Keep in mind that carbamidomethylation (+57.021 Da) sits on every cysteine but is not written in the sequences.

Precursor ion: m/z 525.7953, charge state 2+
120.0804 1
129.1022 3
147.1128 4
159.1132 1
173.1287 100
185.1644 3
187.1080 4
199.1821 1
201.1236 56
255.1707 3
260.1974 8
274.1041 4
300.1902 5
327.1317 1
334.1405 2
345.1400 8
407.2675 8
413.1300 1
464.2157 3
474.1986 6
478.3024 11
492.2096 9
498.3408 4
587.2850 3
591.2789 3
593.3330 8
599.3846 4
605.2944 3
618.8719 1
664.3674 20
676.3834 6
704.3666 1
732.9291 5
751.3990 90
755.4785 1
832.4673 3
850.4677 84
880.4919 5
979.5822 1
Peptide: SLVSADAFLK - 99%
Formula: C48H79N11O15
Share of listed intensity explained: 86%
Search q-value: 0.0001
Organism: Trichoplusia ni
Neutral mass: 1049.576 Da
Residues whose order the peaks leave open: S1-L2
Matched peaks:
120.0804  F immonium
129.1022  y1-H2O
147.1128  y1
159.1132  internal VS-CO
173.1287  a2
187.1080  internal VS
201.1236  b2
260.1974  y2
274.1041  internal SAD
300.1902  b3
334.1405  internal DAF
345.1400  internal SADA
407.2675  y3
478.3024  y4
593.3330  y5
664.3674  y6
751.3990  y7
850.4677  y8

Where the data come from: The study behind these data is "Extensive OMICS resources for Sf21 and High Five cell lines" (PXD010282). Species in the dataset: Spodoptera frugiperda and Trichoplusia ni. Conditions of this sample: strain: High Five; material: cells; extract: tryptic peptides, high pH reversed-phase prefractionated; method: MaxQuant Andromeda peak list, HCD FTMS. Digested with trypsin. The software merged each recognised isotope cluster into one peak at charge 1.